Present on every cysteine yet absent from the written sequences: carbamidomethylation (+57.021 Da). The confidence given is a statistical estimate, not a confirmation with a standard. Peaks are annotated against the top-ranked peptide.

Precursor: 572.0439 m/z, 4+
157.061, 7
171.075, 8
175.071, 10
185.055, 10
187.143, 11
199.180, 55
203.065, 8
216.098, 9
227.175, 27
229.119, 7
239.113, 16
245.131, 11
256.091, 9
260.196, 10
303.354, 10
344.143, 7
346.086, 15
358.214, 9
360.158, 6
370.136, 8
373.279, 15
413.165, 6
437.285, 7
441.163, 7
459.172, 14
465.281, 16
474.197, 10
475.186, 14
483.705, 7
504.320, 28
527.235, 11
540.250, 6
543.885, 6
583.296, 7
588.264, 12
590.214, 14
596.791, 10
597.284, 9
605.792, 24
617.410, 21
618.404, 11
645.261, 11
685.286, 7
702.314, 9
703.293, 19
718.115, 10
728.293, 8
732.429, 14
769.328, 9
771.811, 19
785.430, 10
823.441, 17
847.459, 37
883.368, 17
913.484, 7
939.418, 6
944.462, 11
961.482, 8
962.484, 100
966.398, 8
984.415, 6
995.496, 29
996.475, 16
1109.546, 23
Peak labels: y3^2 (187.143), a2 (199.180), int(NT) (216.098), b2 (227.175), int(LD) (229.119), int(TH) (239.113), int(IM) (245.131), y2 (260.196), int(LDN[Deamidated]) (344.143), int(DN[Deamidated]D) (346.086), int(IML) (358.214), int(DIM) (360.158), y3 (373.279), a4 (437.285), int(LDN[Deamidated]D) (459.172), b4 (465.281), int(PNFN[Deamidated]) (474.197), int(N[Deamidated]DIM) (475.186), y4 (504.320), b11-H2O^2 (596.791), b11-NH3^2 (597.284), b11^2 (605.792), y5 (617.410), y5 13C (618.404), int(PNFN[Deamidated]GN) (645.261), y6 (732.429), b7 (823.441), y7 (847.459), y8-H2O (944.462), y8 (962.484), b9 (995.496), b10 (1109.546)
Shortlist: {"IITHPNFN[Deamidated]GNTLDN[Deamidated]DIMLIK": "95%"}
Chemical formula: C101H161N25O33S | Calculated mass: 2284.1409 Da | Precursor mass error: +2.4 ppm | Explained intensity: 66% | Backbone bonds with an ion: 13 of 19 | Observed mass: 2284.146 Da

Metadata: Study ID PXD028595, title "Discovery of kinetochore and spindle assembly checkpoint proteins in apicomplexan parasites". The sample is from Plasmodium berghei anka. Sample details: strain: ANKA; extract: immunoprecipitation (on-bead digest). MS instrument: Q Exactive HF.